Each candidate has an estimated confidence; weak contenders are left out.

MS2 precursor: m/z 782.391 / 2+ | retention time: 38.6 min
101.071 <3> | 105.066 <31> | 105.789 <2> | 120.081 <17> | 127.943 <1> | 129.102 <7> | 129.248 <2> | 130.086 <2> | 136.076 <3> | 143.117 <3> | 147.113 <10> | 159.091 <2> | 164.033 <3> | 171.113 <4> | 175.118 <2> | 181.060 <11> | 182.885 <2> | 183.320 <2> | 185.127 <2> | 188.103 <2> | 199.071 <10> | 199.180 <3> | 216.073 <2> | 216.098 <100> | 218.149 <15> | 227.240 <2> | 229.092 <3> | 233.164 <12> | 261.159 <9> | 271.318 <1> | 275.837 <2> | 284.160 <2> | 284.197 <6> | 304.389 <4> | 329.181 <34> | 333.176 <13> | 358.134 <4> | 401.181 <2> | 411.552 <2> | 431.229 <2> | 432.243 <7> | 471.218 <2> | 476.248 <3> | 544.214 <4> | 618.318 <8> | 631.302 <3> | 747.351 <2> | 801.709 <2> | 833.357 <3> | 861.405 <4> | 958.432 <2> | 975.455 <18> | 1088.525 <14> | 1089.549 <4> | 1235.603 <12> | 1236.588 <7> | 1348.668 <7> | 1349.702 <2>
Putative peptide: SQLFINNEWVDAK
Confidence in the match: near certain
Mods: none; Chemical formula: C71H106N18O22; Monoisotopic mass: 1562.7729 Da; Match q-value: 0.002; Stretches of unproven order: S1-Q2, N7-E8
Marked peaks:
101.071  immonium Q
120.081  immonium F
129.102  y1-H2O
130.086  y1-NH3
147.113  y1
159.091  immonium W
188.103  a2
199.071  b2-NH3
216.098  b2
218.149  y2
229.092  internal NN
233.164  internal LF-CO
261.159  internal LF
329.181  b3
333.176  y3
358.134  internal NNE
401.181  internal WVD
432.243  y4
471.218  internal INNE
476.248  b4
544.214  internal NNEW
618.318  y5
861.405  y7
958.432  y8-NH3
975.455  y8
1088.525  y9
1235.603  y10
1348.668  y11

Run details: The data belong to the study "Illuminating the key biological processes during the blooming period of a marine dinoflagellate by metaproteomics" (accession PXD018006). Taxonomy: Prorocentrum donghaiense. Metaproteomic comparison of field-collected cells of the bloom-forming marine dinoflagellate Prorocentrum donghaiense at non-bloom, mid-bloom and late-bloom stages, asking how high biomass growth is sustained under low CO2 and inorganic nutrients. The deposited runs appear to be high-pH fractions of peptide samples. Recorded for this sample: material: cells (field phytoplankton); setting: coastal sea, dinoflagellate bloom area; extract: tryptic peptides, high-pH reversed-phase fraction. Digestion of the proteins employed trypsin. Peptides were fragmented with HCD and the spectra were recorded on Q Exactive HF.